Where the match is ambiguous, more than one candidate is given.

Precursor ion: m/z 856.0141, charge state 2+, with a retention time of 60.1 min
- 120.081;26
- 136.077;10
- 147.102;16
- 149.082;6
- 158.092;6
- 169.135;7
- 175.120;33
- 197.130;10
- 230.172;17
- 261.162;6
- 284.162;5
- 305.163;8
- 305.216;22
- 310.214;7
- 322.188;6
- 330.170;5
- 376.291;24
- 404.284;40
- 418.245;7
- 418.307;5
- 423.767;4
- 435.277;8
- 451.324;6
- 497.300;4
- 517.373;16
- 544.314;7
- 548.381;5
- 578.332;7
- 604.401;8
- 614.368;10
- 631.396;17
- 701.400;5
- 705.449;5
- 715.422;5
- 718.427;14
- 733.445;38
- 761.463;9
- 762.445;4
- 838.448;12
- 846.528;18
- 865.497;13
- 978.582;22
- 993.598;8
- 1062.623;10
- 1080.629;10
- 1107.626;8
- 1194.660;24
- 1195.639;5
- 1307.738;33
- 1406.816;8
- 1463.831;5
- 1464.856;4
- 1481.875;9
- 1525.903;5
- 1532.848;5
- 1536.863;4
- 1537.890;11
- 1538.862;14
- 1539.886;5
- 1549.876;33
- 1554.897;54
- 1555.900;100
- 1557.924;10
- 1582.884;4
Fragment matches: {"imm. F": 120.081, "y1-NH3+": 158.092, "int PV-CO": 169.135, "y1+": 175.120, "int PV": 197.130, "int IF": 261.162, "int SPV": 284.162, "y2-NH3+": 305.163, "tag ion": 305.216, "int PVL": 310.214, "y2+": 322.188, "a1+": 376.291, "b1+": 404.284, "y3-NH3+": 418.245, "y3+": 435.277, "b2+": 517.373, "b3+": 604.401, "y5-NH3+": 614.368, "y5+": 631.396, "y6-NH3+": 701.400, "a4+": 705.449, "y6+": 718.427, "b4+": 733.445, "b5+": 846.528, "y7+": 865.497, "y8+": 978.582, "b6+": 993.598, "b7-H2O+": 1062.623, "b7+": 1080.629, "y9+": 1107.626, "y10+": 1194.660, "y11+": 1307.738}
Putative peptide: (tmtpro)-VLSEIFSPVLFR
P(correct): 99%
Formula: C76[13C]7H132N16[15N]2O20 | Matched intensity: 54% | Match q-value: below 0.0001 | From protein: Phosphatidylinositol 3-kinase regulatory subunit alpha (Pik3r1, P26450) | Residues: 263-274 | Protein's organism: Mus musculus | Observed mass: 1710.014 Da

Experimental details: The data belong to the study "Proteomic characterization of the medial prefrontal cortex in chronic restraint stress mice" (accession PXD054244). Sample species: Mus musculus. Proteins were proteolysed with trypsin. Spectrometer: Orbitrap Fusion Lumos.